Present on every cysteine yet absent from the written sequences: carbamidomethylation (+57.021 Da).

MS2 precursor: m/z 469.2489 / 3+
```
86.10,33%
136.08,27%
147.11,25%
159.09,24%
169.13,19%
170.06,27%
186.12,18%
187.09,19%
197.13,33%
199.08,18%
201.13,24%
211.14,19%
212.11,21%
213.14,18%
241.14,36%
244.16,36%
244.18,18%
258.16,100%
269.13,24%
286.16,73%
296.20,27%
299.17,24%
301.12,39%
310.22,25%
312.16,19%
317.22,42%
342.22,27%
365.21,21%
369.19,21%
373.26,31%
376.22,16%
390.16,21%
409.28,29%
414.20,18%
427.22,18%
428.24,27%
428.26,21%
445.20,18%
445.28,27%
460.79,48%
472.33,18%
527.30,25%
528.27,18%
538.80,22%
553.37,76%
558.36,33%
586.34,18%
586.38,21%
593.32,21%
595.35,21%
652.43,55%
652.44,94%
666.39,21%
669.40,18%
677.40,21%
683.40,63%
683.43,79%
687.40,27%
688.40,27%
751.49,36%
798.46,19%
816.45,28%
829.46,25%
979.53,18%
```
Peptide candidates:
#1 DTLPYEELQGLK, 99%
Modifications: none | Formula: C63H100N14O22 | Explained intensity: 16% | Cleavages seen: 8 of 11 | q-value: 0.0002 | Protein match: Serine/threonine-protein kinase Nek9 (NEK9, Q8TD19) | Location: 841-852 | Measured neutral mass: 1404.725 Da
Peaks accounted for:
```
86.10,33% [Imm-L/I]
136.08,27% [n/a]
147.11,25% [y1]
159.09,24% [n/a]
169.13,19% [n/a]
170.06,27% [n/a]
186.12,18% [n/a]
187.09,19% [n/a]
197.13,33% [n/a]
199.08,18% [n/a]
201.13,24% [n/a]
211.14,19% [n/a]
212.11,21% [n/a]
213.14,18% [n/a]
241.14,36% [n/a]
244.16,36% [n/a]
244.18,18% [n/a]
258.16,100% [n/a]
269.13,24% [n/a]
286.16,73% [n/a]
296.20,27% [n/a]
299.17,24% [n/a]
301.12,39% [n/a]
310.22,25% [n/a]
312.16,19% [b3-H2O]
317.22,42% [y3]
342.22,27% [n/a]
365.21,21% [n/a]
369.19,21% [n/a]
373.26,31% [n/a]
376.22,16% [n/a]
390.16,21% [n/a]
409.28,29% [n/a]
414.20,18% [n/a]
427.22,18% [b4]
428.24,27% [n/a]
428.26,21% [y4-NH3]
445.20,18% [n/a]
445.28,27% [y4]
460.79,48% [n/a]
472.33,18% [n/a]
527.30,25% [n/a]
528.27,18% [n/a]
538.80,22% [y9^2]
553.37,76% [n/a]
558.36,33% [y5]
586.34,18% [n/a]
586.38,21% [n/a]
593.32,21% [n/a]
595.35,21% [n/a]
652.43,55% [n/a]
652.44,94% [n/a]
666.39,21% [n/a]
669.40,18% [y6-H2O]
677.40,21% [n/a]
683.40,63% [n/a]
683.43,79% [n/a]
687.40,27% [y6]
688.40,27% [n/a]
751.49,36% [n/a]
798.46,19% [n/a]
816.45,28% [y7]
829.46,25% [n/a]
979.53,18% [n/a]
```

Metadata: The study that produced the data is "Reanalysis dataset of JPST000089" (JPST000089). Organism(s): Homo sapiens. Fibroblast protein digest analysed without prefractionation on a 2 m monolithic silica C18 capillary column, TripleTOF 5600; searched with ProteinPilot, X!Tandem and Comet against UniProt/Swiss-Prot human, 1% FDR by target-decoy. Conditions of this sample: strain: TIG-120; material: dermal fibroblast cells. The protein sample was treated with trypsin for digestion. Mass spectrometer: TripleTOF 5600.